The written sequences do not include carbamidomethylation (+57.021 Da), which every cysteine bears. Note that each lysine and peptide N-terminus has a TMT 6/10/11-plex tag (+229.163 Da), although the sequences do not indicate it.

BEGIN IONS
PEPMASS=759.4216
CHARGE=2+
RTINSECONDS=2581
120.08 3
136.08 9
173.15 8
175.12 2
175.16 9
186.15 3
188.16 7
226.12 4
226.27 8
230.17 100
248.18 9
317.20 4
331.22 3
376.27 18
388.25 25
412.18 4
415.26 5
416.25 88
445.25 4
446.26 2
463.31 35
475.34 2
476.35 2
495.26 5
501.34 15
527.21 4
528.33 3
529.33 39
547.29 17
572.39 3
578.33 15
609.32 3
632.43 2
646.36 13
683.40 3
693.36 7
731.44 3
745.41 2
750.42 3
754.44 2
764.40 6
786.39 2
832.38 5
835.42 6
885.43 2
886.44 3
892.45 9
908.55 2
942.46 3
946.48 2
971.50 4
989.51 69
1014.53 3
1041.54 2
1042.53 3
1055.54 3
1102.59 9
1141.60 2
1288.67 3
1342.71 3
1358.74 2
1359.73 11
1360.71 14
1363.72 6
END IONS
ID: WIPGAADDSK [99%]
Elemental formula: C63[13C]8H110N14[15N]2O20 | Calculated monoisotopic mass: 1516.8291 Da | Precursor error: -0.3 ppm | Share of listed intensity explained: 70% | Bond coverage: 9 of 9 | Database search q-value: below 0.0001 | Protein match: Protein ELYS (AHCTF1, Q8WYP5) | Protein positions: 1242-1251 | Observed mass: 1516.829 Da
What each peak is:
230.17 intact tag
416.25 b1
989.51 y8
529.33 b2
463.31 y2
388.25 a1
376.27 y1
501.34 a2
578.33 y3
1102.59 y9
892.45 y7
693.36 y4
764.40 y5
495.26 y8++
226.12 int. PGA
971.50 y8-H2O
412.18 int. PGAAD
527.21 int. PGAADD
750.42 prec-H2O++
1055.54 b8
683.40 b4
754.44 b5

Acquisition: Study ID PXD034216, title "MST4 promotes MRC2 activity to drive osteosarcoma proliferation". The sample was taken from Homo sapiens. Sample conditions: strain: SaOS-2; material: osteosarcoma cells; tmt mix: MST4 overexpression and empty vector control, three replicates each. enzyme=trypsin. Which instrument and fragmentation? Orbitrap Fusion and HCD.